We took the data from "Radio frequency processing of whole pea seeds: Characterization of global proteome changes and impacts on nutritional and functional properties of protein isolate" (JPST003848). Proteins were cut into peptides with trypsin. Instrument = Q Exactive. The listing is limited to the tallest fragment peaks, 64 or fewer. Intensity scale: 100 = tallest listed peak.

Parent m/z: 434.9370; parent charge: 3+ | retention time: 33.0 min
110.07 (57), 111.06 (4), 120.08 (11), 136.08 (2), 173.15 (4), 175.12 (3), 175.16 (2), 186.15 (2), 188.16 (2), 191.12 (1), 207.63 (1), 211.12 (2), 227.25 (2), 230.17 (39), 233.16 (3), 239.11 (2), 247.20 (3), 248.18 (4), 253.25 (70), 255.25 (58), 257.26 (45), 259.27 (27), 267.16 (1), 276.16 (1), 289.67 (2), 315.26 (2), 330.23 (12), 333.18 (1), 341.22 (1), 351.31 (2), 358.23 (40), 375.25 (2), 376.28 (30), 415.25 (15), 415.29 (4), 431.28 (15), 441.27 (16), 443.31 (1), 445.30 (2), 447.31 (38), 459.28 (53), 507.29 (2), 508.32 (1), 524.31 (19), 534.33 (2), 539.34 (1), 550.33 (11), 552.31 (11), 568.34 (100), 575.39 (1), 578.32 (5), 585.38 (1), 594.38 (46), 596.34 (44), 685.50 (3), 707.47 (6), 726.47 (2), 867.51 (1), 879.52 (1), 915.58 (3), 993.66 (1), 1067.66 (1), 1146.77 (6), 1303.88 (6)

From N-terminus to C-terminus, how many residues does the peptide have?
Length: 7 residues.

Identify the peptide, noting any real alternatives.
[TMT6plex]-QTHIFAK[TMT6plex] (almost certain)

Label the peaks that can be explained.
imm H (110.07), imm F (120.08), internal TH-CO (211.12), tag ion (230.17), internal TH (239.11), b3-H2O++ (289.67), a1 (330.23), b1 (358.23), y1 (376.28), a2 (431.28), b2-H2O (441.27), y2 (447.31), b2 (459.28), a3 (568.34), b3-H2O (578.32), y3 (594.38), b3 (596.34), y4 (707.47)

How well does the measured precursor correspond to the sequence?
Expected m/z 434.9360; deviation +2.3 ppm.